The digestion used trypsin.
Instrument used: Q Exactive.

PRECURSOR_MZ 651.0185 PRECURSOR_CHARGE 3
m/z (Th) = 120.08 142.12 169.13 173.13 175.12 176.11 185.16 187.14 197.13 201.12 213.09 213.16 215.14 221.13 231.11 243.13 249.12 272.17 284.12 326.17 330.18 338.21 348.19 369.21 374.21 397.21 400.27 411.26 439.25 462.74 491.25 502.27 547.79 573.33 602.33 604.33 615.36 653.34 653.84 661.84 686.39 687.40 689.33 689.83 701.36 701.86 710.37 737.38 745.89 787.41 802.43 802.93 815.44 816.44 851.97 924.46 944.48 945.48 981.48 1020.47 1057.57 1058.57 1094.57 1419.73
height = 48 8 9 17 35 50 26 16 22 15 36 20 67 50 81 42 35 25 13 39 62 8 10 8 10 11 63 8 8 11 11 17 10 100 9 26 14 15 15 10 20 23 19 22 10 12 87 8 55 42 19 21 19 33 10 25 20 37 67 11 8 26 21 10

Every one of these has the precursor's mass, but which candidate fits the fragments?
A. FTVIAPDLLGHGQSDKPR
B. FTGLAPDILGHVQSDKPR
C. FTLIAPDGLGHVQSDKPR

Result: A, FTVIAPDLLGHGQSDKPR. Matched fragment ions of the b and y series: 20 for A, 7 for B and 7 for C.

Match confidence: 99%
Peaks accounted for: 120.08: imm. F; 173.13: TV-CO internal; 175.12: y1; 185.16: VI-CO internal; 201.12: TV internal; 213.09: PD internal; 213.16: VI internal; 221.13: a2; 231.11: b2-H2O; 249.12: b2; 272.17: y2; 284.12: APD internal; 326.17: PDL internal; 330.18: b3-H2O; 348.19: b3; 397.21: IAPD internal; 400.27: y3; 439.25: PDLL internal; 462.74: y8(2+); 491.25: y9(2+); 547.79: y10(2+); 602.33: y5; 604.33: y11(2+); 661.84: y12(2+); 701.36: y13-H2O(2+); 701.86: y13-NH3(2+); 710.37: y13(2+); 737.38: y14-NH3(2+); 745.89: y14(2+); 787.41: y7; 802.43: y15(2+); 802.93: y15(2+) isotope; 851.97: y16(2+); 924.46: y8; 981.48: y9; 1094.57: y10; 1419.73: y13